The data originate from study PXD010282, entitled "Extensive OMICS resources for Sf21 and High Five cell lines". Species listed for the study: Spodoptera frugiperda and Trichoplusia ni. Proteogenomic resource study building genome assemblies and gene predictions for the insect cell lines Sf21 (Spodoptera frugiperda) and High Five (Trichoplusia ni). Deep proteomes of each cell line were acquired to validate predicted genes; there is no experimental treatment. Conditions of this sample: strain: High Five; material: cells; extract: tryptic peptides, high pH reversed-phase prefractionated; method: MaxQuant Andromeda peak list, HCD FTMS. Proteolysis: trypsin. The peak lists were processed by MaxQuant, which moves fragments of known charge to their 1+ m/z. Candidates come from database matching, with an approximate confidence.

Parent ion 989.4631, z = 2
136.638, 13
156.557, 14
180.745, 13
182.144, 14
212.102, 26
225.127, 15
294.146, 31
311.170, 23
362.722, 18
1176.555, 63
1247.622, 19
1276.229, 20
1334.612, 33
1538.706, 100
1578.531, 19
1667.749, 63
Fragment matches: y10 = 1176.555; y12 = 1334.612; y14 = 1538.706; y15 = 1667.749; b2 = 212.102; b3 = 311.170; b3-NH3 = 294.146
Match: NPVEGFSAGLIDDN(-17.03)DIYR, probability 0.35
Observed mass: 1976.912 Da